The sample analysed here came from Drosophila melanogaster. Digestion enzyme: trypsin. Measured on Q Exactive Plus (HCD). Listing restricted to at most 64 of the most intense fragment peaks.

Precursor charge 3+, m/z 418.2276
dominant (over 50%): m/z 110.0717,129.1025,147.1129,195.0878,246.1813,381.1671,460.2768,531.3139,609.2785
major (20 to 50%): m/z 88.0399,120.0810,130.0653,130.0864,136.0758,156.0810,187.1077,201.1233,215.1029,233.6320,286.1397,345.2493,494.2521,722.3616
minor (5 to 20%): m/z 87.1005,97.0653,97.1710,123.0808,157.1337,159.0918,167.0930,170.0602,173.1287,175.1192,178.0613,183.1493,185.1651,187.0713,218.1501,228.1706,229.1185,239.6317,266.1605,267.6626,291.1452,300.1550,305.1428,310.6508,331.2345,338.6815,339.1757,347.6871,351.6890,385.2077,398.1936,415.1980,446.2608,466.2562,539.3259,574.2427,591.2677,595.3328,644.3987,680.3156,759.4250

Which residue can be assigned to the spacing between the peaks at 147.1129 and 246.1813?
Delta = 99.0684; match: valine (V) (residue mass 99.0684).

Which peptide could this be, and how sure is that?
1. GHWIDLADVVK [99%]

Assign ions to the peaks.
147.1129 → y1+
246.1813 → y2+
345.2493 → y3+
173.1287 → y3++
460.2768 → y4+
531.3139 → y5+
266.1605 → y5++
644.3987 → y6+
759.4250 → y7+
195.0878 → b2+
381.1671 → b3+
494.2521 → b4+
609.2785 → b5+
305.1428 → b5++
722.3616 → b6+
129.1025 → y1-H2O+
130.0864 → y1-NH3+
228.1706 → y2-H2O+
591.2677 → b5-H2O+
167.0930 → a2+
466.2562 → a4+
187.0713 → AD internal
187.1077 → DV-CO internal
201.1233 → ID-CO internal
215.1029 → DV internal
229.1185 → ID internal
286.1397 → ADV internal
300.1550 → DLA internal
385.2077 → ADVV internal
415.1980 → WID internal
88.0399 → immonium D
110.0717 → immonium H
159.0918 → immonium W

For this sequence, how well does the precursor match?
Error -0.2 ppm vs. calculated m/z 418.2277.

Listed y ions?
y1, y2, y3, y4, y5, y6 and y7.